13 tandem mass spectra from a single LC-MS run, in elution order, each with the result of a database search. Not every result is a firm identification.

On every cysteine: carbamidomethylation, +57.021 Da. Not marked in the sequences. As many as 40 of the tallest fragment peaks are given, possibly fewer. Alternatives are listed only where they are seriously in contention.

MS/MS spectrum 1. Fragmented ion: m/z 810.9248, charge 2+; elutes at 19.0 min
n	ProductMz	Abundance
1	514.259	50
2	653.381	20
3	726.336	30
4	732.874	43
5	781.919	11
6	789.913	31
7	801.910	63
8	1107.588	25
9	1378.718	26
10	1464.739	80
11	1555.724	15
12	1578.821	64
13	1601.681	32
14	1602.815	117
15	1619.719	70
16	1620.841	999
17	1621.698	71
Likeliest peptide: IERDPDIEGPARPR
P(correct): 90%
Alternatives: nothing close
Theoretical neutral mass: 1619.8380 Da; Observed mass: 1619.835 Da
Peak identities:
b4 514.259
y6 653.381
b6 726.336
parent-H2O++ 801.910
y10 1107.588
y12 1378.718
parent 1620.841

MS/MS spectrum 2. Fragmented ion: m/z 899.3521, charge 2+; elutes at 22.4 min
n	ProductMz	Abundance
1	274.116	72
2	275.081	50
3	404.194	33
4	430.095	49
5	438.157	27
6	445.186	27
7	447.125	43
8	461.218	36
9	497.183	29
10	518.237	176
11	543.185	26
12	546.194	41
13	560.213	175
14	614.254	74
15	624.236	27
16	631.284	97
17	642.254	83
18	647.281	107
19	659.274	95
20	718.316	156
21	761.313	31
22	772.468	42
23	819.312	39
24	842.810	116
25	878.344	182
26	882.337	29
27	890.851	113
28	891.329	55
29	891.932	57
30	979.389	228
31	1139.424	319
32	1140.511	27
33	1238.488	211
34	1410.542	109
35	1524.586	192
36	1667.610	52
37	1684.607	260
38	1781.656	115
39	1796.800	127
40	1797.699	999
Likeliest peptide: LCNGDVCTCAEGGCPK
P(correct): 99%
Alternatives: nothing close
Theoretical neutral mass: 1796.6950 Da; Observed mass: 1796.690 Da
Peak identities:
internal-CN 275.081
y3 404.194
b4 445.186
internal-CNGD 447.125
y4 461.218
y5 518.237
b5-NH3 543.185
b5 560.213
a6 631.284
b6-NH3 642.254
y6 647.281
b6 659.274
y7 718.316
b7 819.312
y15++ 842.810
y8 878.344
parent-NH3++ 890.851
y9 979.389
y10 1139.424
y11 1238.488
y13 1410.542
y14 1524.586
y15-NH3 1667.610
y15 1684.607
parent 1797.699

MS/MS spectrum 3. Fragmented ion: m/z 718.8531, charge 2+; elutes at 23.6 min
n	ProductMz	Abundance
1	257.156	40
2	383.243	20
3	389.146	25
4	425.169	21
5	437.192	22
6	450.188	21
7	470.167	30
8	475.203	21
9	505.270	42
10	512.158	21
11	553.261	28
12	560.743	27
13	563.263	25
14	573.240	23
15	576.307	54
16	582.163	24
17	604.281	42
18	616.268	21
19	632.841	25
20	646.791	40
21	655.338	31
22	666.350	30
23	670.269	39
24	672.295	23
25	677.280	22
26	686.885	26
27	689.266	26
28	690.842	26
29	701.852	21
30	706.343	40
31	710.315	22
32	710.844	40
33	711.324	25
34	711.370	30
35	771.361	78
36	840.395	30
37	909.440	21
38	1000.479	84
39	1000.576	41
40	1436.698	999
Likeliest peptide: RDEPSSVIDYQK
P(correct): 90%
Alternatives: nothing close
Theoretical neutral mass: 1435.6943 Da; Observed mass: 1435.692 Da
Peak identities:
y4 553.261
y5 666.350
b6 672.295
b7 771.361
parent 1436.698

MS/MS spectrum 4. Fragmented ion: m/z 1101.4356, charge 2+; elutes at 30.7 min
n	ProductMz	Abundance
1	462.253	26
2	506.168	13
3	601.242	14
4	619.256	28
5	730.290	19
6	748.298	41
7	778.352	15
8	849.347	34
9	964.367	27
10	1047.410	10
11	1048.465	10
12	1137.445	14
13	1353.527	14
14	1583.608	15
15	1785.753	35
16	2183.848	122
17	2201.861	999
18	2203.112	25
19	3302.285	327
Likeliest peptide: SDTDSLETDTDEDNDSSVEK
P(correct): 90%
Alternatives: nothing close
Theoretical neutral mass: 2200.8615 Da; Observed mass: 2200.857 Da
Peak identities:
y4 462.253
b5 506.168
b6-H2O 601.242
b6 619.256
b7-H2O 730.290
b7 748.298
y7 778.352
b8 849.347
b9 964.367
b10-H2O 1047.410
y10 1137.445
y12 1353.527
y14 1583.608
parent 2201.861

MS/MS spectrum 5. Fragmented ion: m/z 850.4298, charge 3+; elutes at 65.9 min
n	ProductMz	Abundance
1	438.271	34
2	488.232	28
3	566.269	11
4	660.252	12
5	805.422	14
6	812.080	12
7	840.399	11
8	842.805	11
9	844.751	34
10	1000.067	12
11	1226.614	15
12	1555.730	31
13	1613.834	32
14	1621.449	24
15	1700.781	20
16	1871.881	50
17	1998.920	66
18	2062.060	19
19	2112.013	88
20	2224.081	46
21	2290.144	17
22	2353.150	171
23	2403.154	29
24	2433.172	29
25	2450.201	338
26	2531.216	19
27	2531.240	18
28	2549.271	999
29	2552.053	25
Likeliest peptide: VPQIIQVSERPGDGHPFGFPEDK
P(correct): 90%
Alternatives: nothing close
Theoretical neutral mass: 2548.2710 Da; Observed mass: 2548.268 Da
Peak identities:
b4 438.271
y4 488.232
parent-NH3+++ 844.751
y14 1555.730
b15 1613.834
y18 1998.920
b19 2062.060
y19 2112.013
y21 2353.150
b22 2403.154
y22-NH3 2433.172
y22 2450.201
parent 2549.271

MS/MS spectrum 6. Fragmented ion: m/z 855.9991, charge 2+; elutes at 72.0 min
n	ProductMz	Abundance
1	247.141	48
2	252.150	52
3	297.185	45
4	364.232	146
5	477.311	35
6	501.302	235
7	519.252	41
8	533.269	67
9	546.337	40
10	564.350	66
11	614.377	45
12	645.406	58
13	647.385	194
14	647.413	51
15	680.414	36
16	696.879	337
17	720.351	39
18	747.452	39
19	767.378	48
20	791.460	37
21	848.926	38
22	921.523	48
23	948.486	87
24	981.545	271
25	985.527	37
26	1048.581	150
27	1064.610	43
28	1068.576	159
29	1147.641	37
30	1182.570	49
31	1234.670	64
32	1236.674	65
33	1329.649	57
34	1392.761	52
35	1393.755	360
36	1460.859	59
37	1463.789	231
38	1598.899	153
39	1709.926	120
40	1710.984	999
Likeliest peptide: IHLLSVQSSVPYVLR
P(correct): 90%
Alternatives: nothing close
Theoretical neutral mass: 1709.9828 Da; Observed mass: 1709.984 Da
Peak identities:
b3 364.232
b4 477.311
b5-H2O 546.337
b5 564.350
b6-H2O 645.406
y5 647.385
y9 1048.581
b10 1064.610
y10 1147.641
y11 1234.670
y13 1460.859
parent 1710.984

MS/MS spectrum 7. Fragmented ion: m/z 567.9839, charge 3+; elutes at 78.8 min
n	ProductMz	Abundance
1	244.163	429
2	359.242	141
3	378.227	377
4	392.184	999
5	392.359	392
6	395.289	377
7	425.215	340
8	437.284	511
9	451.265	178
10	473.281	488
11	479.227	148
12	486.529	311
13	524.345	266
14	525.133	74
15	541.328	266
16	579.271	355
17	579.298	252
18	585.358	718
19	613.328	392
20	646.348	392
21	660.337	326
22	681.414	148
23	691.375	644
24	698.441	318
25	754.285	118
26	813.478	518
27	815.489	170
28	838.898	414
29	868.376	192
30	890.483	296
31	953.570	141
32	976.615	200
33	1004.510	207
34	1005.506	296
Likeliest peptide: EKGQGLLYDLILDPK
P(correct): 90%
Alternatives: nothing close
Theoretical neutral mass: 1700.9349 Da; Observed mass: 1700.930 Da
Peak identities:
y2 244.163
b4-H2O 425.215
y5 585.358
b6 613.328
y6-NH3 681.414
y6 698.441
y7 813.478
b9 1004.510

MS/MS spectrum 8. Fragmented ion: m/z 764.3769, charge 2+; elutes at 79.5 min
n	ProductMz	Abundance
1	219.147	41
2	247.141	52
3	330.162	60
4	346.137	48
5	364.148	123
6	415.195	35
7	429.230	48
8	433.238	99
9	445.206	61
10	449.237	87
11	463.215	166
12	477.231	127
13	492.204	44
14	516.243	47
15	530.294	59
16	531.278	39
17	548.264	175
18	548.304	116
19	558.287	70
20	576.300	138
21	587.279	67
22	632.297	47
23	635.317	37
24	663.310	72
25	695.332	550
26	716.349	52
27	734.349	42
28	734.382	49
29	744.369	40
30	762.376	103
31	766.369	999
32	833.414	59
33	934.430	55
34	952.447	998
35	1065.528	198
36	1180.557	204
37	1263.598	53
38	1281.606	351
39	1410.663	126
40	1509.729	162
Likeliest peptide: VFTDLWAFDSAAGK
P(correct): 99%
Alternatives: nothing close
Theoretical neutral mass: 1526.7405 Da; Observed mass: 1526.739 Da
Peak identities:
a2 219.147
b2 247.141
internal-TDL 330.162
internal-FTD-H2O 346.137
internal-FTD 364.148
internal-DLW 415.195
y5 433.238
b4-H2O 445.206
b4 463.215
internal-FTDL 477.231
internal-TDLW 516.243
y6 548.264
a5 548.304
b5-H2O 558.287
b5 576.300
y12-H2O++ 632.297
y7 695.332
a6 734.382
b6-H2O 744.369
b6 762.376
y8 766.369
b7 833.414
y9-H2O 934.430
y9 952.447
y10 1065.528
y11 1180.557
y12-H2O 1263.598
y12 1281.606
y13-H2O 1410.663

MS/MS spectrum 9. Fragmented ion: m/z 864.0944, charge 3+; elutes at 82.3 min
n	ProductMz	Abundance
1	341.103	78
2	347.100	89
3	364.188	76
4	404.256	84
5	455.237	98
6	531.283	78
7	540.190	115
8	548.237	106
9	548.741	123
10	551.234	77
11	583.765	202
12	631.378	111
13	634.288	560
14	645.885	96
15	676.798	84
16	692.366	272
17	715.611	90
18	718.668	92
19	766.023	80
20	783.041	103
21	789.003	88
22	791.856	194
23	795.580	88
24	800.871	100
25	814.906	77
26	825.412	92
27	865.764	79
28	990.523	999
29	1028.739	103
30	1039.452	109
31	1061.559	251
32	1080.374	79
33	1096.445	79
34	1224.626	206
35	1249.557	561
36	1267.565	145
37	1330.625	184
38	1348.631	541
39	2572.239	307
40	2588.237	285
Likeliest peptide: HGGLDIVCADGATVYAPFDVTLNGK
P(correct): 90%
Alternatives: nothing close
Theoretical neutral mass: 2589.2533 Da; Observed mass: 2589.261 Da
Peak identities:
internal-CAD 347.100
internal-TVY 364.188
y10++ 531.283
b12++ 583.765
y6 631.378
b13++ 634.288
b7 692.366
b16++ 800.871
y16-H2O++ 825.412
y9 990.523
y10 1061.559
y11 1224.626
b13-H2O 1249.557
b13 1267.565
b14-H2O 1348.631

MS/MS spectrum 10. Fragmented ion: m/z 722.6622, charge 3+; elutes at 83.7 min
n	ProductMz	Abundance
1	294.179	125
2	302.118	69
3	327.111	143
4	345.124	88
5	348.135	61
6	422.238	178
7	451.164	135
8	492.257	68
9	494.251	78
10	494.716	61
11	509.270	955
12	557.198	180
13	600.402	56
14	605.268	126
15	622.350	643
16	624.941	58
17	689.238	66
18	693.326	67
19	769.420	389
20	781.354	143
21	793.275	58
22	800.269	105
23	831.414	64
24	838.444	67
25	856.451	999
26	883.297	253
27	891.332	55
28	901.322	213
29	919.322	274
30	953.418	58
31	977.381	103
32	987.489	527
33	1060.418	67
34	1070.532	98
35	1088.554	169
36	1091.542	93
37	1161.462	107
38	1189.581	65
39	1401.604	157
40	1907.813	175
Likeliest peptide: FLPSCPDCTTMSFISQFK
P(correct): 99%
Alternatives: nothing close
Theoretical neutral mass: 2164.9632 Da; Observed mass: 2164.965 Da
Peak identities:
y2 294.179
internal-PSC-H2O 327.111
internal-PSC 345.124
y3 422.238
y8++ 494.251
y4 509.270
internal-PSCPD 557.198
b5 605.268
y5 622.350
y6 769.420
y13++ 781.354
y7-H2O 838.444
y7 856.451
y16++ 953.418
b8 977.381
y8 987.489
b9-H2O 1060.418
y9-H2O 1070.532
y9 1088.554
b10-H2O 1161.462
y10 1189.581

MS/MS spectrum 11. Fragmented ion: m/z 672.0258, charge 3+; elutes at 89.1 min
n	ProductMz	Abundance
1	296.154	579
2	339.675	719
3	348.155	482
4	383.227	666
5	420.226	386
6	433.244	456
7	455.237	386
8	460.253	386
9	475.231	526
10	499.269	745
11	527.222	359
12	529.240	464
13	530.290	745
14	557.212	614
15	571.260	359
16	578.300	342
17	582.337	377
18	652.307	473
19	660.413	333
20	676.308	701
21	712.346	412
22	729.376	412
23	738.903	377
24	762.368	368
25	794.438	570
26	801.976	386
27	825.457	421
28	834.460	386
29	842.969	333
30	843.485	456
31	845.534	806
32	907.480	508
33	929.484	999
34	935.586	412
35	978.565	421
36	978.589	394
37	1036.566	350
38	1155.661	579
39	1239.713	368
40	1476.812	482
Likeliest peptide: DDVPLTAFILISM(+15.99)NHALK
P(correct): 90%
Alternatives: nothing close
Theoretical neutral mass: 2013.0605 Da; Observed mass: 2013.056 Da
Peak identities:
internal-ISM(+15.99) 348.155
internal-PLTA 383.227
internal-LTAF 433.244
y5 582.337
b7 712.346
y6 729.376
y14++ 794.438
y15-NH3++ 834.460
y15++ 842.969
y8 929.484
y9-CH4SO 978.565
y10 1155.661

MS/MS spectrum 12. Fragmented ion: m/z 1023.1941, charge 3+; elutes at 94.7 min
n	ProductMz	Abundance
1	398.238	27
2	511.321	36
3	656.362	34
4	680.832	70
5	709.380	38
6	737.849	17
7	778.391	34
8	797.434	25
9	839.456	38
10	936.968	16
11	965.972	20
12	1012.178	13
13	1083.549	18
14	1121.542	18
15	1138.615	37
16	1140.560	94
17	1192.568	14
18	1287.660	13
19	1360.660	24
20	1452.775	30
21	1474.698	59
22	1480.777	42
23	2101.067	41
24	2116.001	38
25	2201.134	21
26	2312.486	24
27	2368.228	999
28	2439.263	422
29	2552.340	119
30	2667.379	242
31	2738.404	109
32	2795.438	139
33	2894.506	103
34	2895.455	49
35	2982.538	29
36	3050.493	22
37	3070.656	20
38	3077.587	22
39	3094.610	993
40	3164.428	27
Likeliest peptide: GGIVAIDNVLWGGEVINPAADDLSSQTIDK
P(correct): 90%
Alternatives: nothing close
Theoretical neutral mass: 3066.5510 Da; Observed mass: 3066.560 Da
Peak identities:
b5 398.238
b6 511.321
y13++ 680.832
y14++ 737.849
y7 778.391
b9 839.456
y18++ 936.968
y10 1121.542
b11 1138.615
y11 1192.568
y13 1360.660
a15 1452.775
y14 1474.698
b15 1480.777
y20 2116.001

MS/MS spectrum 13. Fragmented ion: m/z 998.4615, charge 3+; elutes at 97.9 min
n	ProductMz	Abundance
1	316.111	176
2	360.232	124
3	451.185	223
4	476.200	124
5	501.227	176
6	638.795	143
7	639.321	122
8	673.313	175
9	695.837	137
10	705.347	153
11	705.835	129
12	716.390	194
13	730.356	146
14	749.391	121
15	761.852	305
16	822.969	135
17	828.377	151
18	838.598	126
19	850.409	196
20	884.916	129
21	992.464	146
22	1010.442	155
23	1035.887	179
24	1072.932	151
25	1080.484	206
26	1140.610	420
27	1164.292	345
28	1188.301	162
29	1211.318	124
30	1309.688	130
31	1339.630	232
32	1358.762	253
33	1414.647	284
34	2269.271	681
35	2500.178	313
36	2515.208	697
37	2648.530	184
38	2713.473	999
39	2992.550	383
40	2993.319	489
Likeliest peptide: AEDYPIDLYFLMDLSDM(+15.99)QTNLENVK
P(correct): 55%
Alternatives: something else 45%
Observed mass: 2992.363 Da
Peak identities:
b3 316.111
y11-H2O++ 638.795
y6 716.390
y13++ 761.852
parent-H2O+++ 992.464
b9 1080.484
y22++ 1339.630
y21 2515.208

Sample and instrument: Proteolysis: trypsin. The experiment used timsTOF Pro as its mass spectrometer.